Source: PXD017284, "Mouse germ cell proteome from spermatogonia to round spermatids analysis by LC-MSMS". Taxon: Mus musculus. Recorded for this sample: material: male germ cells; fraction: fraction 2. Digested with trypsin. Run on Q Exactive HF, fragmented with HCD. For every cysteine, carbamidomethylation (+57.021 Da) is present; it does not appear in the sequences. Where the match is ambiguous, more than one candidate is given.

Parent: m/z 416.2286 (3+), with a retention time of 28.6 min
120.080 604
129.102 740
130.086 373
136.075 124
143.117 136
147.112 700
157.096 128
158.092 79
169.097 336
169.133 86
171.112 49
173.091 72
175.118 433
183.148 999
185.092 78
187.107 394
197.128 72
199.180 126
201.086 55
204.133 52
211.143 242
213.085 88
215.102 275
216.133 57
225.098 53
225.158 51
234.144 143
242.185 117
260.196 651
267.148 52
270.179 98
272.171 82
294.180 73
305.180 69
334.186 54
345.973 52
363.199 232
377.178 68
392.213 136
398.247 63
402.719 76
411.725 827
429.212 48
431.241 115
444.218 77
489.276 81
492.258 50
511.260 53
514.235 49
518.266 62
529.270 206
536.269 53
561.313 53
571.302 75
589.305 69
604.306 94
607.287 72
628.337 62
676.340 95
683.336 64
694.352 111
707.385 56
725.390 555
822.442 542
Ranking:
#1 VDPLPPVHSASK (0.99)
Modifications: none
Calculated monoisotopic mass: 1245.6717 Da
Precursor mass error: -6.2 ppm
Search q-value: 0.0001
Precursor neutral mass: 1245.664 Da
Stretches of unproven order: V1-D2, P3-L4
Peak annotations: 147.112 (y(1)), 234.144 (y(2)), 305.180 (y(3)), 392.213 (y(4)), 529.270 (y(5)), 628.337 (y(6)), 725.390 (y(7)), 363.199 (y(7)++), 822.442 (y(8)), 411.725 (y(8)++), 215.102 (b(2)), 129.102 (y(1)-H2O), 130.086 (y(1)-NH3), 216.133 (y(2)-H2O), 511.260 (y(5)-H2O), 707.385 (y(7)-H2O), 402.719 (y(8)-H2O++), 187.107 (a(2)), 169.133 (internal PV-CO), 183.148 (internal PL-CO), 185.092 (internal DP-CO), 197.128 (internal PV), 211.143 (internal PL), 213.085 (internal DP), 225.098 (internal HS), 294.180 (internal PPV), 334.186 (internal PVH), 431.241 (internal PPVH), 492.258 (internal PVHSA), 518.266 (internal PPVHS), 589.305 (internal PPVHSA)